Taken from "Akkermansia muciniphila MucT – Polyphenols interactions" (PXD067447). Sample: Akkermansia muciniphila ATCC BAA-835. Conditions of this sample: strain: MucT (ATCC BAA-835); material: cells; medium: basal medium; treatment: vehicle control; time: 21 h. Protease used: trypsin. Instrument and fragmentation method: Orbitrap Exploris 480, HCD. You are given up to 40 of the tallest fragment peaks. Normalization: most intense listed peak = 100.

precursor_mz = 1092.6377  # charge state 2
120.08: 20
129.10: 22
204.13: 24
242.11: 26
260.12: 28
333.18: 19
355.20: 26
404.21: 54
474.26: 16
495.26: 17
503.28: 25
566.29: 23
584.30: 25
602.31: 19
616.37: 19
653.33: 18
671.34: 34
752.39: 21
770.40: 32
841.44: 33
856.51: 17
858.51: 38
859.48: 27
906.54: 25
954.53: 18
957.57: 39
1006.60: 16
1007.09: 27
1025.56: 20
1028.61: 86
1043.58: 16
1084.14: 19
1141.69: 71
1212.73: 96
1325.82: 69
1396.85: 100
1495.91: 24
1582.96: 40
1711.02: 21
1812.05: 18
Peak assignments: 204.13 [y2 +GK], 333.18 [y3 +E], 404.21 [y4 +A], 503.28 [y5 +V], 616.37 [y6 +L], 858.51 [y8 +NK], 957.57 [y9 +V], 1028.61 [y10 +A], 1141.69 [y11 +I], 1212.73 [y12 +A], 1325.82 [y13 +L], 1396.85 [y14 +A], 1495.91 [y15 +V], 1582.96 [y16 +S], 1711.02 [y18 +GA], 1812.05 [y19 +T], 906.54 [y19 2+], 260.12 [b3 +TAS], 474.26 [b5 +IT], 602.31 [b7 +GA], 1043.58 [b12], 129.10 [y1-H2O], 242.11 [b3-H2O], 355.20 [b4-H2O], 584.30 [b7-H2O], 671.34 [b8-H2O], 770.40 [b9-H2O], 841.44 [b10-H2O], 954.53 [b11-H2O], 1025.56 [b12-H2O]
Best match: TASITGASVALAIAVNKLVAEGK [near certain, 99%]
Precursor error: +3.8 ppm
Share of listed intensity explained: 84%
Cleavages seen: 17 of 22
Protein: Ribonuclease PH (rph, B2UNC2)
Position in protein: 139-161
Taxon: Akkermansia muciniphila
Observed mass: 2183.261 Da
Residues whose order the peaks leave open: T1-S3, G6-A7, N16-K17, G22-K23